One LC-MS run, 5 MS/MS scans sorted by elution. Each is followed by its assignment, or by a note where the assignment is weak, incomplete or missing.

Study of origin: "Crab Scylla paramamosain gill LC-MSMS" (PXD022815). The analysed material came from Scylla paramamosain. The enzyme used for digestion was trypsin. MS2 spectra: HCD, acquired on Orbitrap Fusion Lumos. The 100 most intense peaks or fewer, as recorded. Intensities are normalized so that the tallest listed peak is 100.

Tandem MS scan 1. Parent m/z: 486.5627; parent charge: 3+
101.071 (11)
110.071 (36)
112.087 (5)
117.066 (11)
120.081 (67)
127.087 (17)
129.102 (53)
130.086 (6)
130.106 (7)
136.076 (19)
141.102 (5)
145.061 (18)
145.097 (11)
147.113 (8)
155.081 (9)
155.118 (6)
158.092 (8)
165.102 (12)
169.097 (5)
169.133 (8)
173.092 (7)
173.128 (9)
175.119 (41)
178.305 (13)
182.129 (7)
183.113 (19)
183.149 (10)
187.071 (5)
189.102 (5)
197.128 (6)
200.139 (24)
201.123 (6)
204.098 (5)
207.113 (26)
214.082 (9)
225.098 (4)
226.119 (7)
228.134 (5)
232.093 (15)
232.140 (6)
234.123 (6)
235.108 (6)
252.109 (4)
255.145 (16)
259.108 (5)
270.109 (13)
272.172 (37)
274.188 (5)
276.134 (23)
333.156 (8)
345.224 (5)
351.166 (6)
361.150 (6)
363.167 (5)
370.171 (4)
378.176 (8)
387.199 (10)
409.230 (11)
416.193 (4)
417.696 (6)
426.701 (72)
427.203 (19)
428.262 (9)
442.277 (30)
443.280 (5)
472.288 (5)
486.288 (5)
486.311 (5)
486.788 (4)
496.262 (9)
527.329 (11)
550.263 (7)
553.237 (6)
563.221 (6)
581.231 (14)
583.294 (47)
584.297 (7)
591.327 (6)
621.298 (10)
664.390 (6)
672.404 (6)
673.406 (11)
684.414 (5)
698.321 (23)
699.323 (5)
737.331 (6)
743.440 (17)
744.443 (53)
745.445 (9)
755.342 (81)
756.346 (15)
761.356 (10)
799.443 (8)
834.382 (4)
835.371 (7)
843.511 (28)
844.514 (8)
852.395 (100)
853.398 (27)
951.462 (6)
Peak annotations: 175.12 -> y1 +R, 272.17 -> y2 +P, 409.23 -> y3 +H, 496.26 -> y4 +S, 583.29 -> y5 +S, 698.32 -> y6 +D, 755.34 -> y7 +G, 378.18 -> y7^2, 852.40 -> y8 +P, 426.70 -> y8^2, 951.46 -> y9 +V, 145.06 -> b2 +SG, 232.09 -> b3 +S, 158.09 -> y1-NH3, 255.15 -> y2-NH3, 737.33 -> y7-H2O, 834.38 -> y8-H2O, 835.37 -> y8-NH3, 417.70 -> y8-H2O^2, 214.08 -> b3-H2O, 361.15 -> b4-H2O, 117.07 -> a2, 204.10 -> a3, 127.09 -> PG-CO internal, 155.08 -> PG internal, 169.13 -> VP-CO internal, 197.13 -> VP internal, 200.14 -> QV-CO internal, 207.11 -> SF-CO internal, 225.10 -> SH internal, 228.13 -> QV internal, 235.11 -> SF internal, 270.11 -> PGD internal, 276.13 -> FQ internal, 363.17 -> SFQ internal, 581.23 -> PGDSSH internal, 101.07 -> imm. Q, 110.07 -> imm. H, 112.09 -> imm. R-NH3, 120.08 -> imm. F, 427.20 -> y8^2 M+1, 584.30 -> y5 M+1, 699.32 -> y6 M+1, 756.35 -> y7 M+1, 853.40 -> y8 M+1
Candidate: SGSFQVPGDSSHPR
Estimated probability: 99%
Other candidates: -
Formula: C61H92N20O22; Neutral mass: 1456.666 Da; Cleavage: one end was not made by the enzyme; Order not shown by the fragments: S1-G2, F4-Q5

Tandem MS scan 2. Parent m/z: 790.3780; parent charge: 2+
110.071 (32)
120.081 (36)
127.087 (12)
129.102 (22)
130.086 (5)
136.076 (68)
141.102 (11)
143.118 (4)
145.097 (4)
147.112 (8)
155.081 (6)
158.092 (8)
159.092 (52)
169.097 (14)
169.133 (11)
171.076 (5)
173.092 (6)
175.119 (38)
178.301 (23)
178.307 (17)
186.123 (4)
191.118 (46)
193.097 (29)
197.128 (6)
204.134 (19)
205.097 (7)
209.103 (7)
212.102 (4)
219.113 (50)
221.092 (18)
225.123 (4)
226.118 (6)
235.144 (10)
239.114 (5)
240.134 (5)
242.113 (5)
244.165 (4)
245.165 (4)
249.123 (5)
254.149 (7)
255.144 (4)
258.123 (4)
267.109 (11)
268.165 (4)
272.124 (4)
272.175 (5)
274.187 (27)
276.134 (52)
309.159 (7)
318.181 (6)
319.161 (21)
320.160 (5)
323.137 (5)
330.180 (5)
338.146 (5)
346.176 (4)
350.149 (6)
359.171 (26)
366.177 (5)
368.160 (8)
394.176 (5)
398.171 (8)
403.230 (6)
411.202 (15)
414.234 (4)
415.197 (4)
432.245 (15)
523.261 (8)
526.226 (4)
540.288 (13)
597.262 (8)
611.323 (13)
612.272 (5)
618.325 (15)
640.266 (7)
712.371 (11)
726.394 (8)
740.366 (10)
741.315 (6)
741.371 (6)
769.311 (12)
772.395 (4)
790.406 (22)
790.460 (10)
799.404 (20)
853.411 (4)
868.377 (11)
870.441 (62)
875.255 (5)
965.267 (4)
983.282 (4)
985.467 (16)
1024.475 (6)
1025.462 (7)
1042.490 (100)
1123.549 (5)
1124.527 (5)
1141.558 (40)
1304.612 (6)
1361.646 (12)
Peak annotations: 175.12 -> y1 +R, 274.19 -> y2 +V, 403.23 -> y3 +E, 540.29 -> y4 +H, 611.32 -> y5 +A, 712.37 -> y6 +T, 799.40 -> y7 +S, 870.44 -> y8 +A, 985.47 -> y9 +D, 1042.49 -> y10 +G, 1141.56 -> y11 +V, 1304.61 -> y12 +Y, 1361.65 -> y13 +G, 219.11 -> b2 +AF, 276.13 -> b3 +G, 868.38 -> b9, 158.09 -> y1-NH3, 523.26 -> y4-NH3, 853.41 -> y8-NH3, 1024.48 -> y10-H2O, 1025.46 -> y10-NH3, 1123.55 -> y11-H2O, 1124.53 -> y11-NH3, 258.12 -> b3-H2O, 191.12 -> a2, 145.10 -> TA-CO internal, 155.08 -> TA-H2O internal, 173.09 -> TA internal, 193.10 -> GY-CO internal, 205.10 -> FG internal, 209.10 -> AH internal, 221.09 -> GY internal, 239.11 -> HE-CO internal, 267.11 -> HE internal, 272.12 -> VGD internal, 320.16 -> GYV internal, 338.15 -> AHE internal, 366.18 -> HEV internal, 368.16 -> FGY internal, 110.07 -> imm. H, 120.08 -> imm. F, 136.08 -> imm. Y
Candidate: AFGYVGDASTAHEVR
Estimated probability: 99%
Other candidates: -
Formula: C69H102N20O23; Taxon: Scylla paramamosain; Neutral mass: 1578.741 Da; Cleavage: one end was not made by the enzyme; Order not shown by the fragments: A1-F2

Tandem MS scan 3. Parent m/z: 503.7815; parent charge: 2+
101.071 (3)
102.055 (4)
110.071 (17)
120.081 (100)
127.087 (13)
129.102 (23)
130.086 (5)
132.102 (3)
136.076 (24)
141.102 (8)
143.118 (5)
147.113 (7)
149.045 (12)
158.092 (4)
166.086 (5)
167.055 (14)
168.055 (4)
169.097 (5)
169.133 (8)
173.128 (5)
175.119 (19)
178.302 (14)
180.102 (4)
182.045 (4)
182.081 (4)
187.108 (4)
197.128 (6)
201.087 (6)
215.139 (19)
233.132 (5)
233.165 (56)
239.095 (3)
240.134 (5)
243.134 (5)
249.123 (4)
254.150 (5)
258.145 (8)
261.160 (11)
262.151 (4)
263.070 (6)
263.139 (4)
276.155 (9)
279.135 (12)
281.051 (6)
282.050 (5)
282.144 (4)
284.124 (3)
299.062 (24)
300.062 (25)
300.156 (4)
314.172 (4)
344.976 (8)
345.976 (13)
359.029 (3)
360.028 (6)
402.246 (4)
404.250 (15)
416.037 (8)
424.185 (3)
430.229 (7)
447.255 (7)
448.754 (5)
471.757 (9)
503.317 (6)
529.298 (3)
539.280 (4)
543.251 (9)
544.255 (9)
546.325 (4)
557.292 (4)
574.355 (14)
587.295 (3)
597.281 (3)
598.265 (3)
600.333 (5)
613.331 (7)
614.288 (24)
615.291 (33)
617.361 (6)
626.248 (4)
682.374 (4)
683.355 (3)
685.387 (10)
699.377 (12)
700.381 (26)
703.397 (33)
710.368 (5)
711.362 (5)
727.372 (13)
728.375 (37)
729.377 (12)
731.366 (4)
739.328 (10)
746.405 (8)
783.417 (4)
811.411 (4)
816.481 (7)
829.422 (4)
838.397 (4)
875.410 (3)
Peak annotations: 147.11 -> y1 +K, 276.16 -> y2 +E, 447.26 -> y3 +K[+43.0058], 546.33 -> y4 +V, 617.36 -> y5 +A, 746.41 -> y6 +E, 261.16 -> b2 +FL, 129.10 -> y1-H2O, 130.09 -> y1-NH3, 258.15 -> y2-H2O, 430.23 -> y3-NH3, 529.30 -> y4-NH3, 600.33 -> y5-NH3, 233.17 -> a2, 282.14 -> EAV-H2O internal, 300.16 -> EAV internal, 314.17 -> LEA internal, 102.06 -> imm. E, 120.08 -> imm. F
Candidate: FLEAVK[+43.0058]EK
Estimated probability: 75%
Other candidates: -
Neutral mass: 1005.548 Da

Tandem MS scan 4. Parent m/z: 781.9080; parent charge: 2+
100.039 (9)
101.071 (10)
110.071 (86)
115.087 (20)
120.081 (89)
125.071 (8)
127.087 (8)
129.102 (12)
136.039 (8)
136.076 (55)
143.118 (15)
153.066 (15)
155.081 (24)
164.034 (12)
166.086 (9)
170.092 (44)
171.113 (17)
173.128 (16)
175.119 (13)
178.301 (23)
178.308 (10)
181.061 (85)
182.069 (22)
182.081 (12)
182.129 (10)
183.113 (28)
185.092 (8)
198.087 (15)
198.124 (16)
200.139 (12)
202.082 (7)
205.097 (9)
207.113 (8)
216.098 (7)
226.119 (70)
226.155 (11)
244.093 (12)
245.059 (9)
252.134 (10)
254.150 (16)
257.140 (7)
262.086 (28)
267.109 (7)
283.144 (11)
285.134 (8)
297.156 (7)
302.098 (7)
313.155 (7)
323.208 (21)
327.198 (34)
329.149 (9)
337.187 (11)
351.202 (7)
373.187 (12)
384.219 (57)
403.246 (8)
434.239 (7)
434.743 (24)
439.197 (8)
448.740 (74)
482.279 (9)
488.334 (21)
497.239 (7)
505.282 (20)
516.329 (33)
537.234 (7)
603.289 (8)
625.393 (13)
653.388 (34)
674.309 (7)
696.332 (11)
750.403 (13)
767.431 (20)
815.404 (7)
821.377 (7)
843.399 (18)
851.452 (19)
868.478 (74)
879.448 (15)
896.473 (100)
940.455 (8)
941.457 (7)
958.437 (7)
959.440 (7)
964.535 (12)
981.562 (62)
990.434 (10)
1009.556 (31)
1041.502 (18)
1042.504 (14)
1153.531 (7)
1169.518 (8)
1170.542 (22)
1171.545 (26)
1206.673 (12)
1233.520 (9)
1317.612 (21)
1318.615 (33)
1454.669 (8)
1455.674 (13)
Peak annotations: 182.08 -> y1 +Y, 329.15 -> y2 +F, 403.25 -> b3 +RVF, 516.33 -> b4 +L, 653.39 -> b5 +H, 767.43 -> b6 +N, 384.22 -> b6^2, 896.47 -> b7 +E, 448.74 -> b7^2, 1009.56 -> b8 +L, 505.28 -> b8^2, 439.20 -> y3-H2O, 537.23 -> y4-NH3, 750.40 -> b6-NH3, 879.45 -> b7-NH3, 488.33 -> a4, 625.39 -> a5, 868.48 -> a7, 981.56 -> a8, 373.19 -> PQF internal, 101.07 -> imm. Q, 110.07 -> imm. H, 120.08 -> imm. F, 136.08 -> imm. Y
Candidate: RVFLHNELPQFY
Estimated probability: 99%
Other candidates: -
Formula: C75H107N19O18; Taxon: Scylla paramamosain; Neutral mass: 1561.801 Da; Cleavage: one end was not made by the enzyme; Order not shown by the fragments: R1-F3, P9-Q10

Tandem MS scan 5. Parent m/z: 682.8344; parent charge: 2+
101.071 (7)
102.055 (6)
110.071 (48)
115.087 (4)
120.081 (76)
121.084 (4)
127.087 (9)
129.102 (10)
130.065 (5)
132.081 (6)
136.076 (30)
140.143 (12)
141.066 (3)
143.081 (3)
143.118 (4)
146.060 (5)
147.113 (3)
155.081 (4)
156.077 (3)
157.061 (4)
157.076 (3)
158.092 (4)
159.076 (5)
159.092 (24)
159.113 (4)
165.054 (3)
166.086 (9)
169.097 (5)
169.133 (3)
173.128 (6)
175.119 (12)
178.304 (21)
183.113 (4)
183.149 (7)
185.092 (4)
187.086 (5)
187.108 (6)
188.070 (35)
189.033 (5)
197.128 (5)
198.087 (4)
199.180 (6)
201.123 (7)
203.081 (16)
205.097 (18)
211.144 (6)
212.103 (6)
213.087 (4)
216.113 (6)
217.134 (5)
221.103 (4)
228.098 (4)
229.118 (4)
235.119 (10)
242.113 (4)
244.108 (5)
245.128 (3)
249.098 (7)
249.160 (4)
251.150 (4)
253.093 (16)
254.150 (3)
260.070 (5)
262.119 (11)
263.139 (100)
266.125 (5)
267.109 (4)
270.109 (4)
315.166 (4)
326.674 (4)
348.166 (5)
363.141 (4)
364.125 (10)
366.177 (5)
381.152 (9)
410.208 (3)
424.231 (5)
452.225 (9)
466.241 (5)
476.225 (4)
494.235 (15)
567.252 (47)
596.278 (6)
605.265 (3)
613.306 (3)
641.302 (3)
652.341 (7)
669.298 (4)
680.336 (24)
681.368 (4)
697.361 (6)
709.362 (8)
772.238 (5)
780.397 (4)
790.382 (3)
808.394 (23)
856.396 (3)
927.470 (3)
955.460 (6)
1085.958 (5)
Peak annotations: 166.09 -> y1 +F, 263.14 -> y2 +P, 410.21 -> y3 +F, 187.11 -> b2 +SV, 315.17 -> b3 +Q, 452.23 -> b4 +H, 567.25 -> b5 +D, 680.34 -> b6 +I, 808.39 -> b7 +Q, 955.46 -> b8 +F, 245.13 -> y2-H2O, 169.10 -> b2-H2O, 790.38 -> b7-H2O, 159.11 -> a2, 424.23 -> a4, 652.34 -> a6, 780.40 -> a7, 927.47 -> a8, 366.18 -> HDI internal, 381.15 -> QHD internal, 494.24 -> QHDI internal, 101.07 -> imm. Q, 110.07 -> imm. H, 120.08 -> imm. F, 121.08 -> imm. F M+1
Candidate: SVQHDIQFFPF
Estimated probability: 99%
Other candidates: -
Formula: C66H89N15O17; Taxon: Scylla paramamosain; Neutral mass: 1363.654 Da; Cleavage: one end was not made by the enzyme; Order not shown by the fragments: S1-V2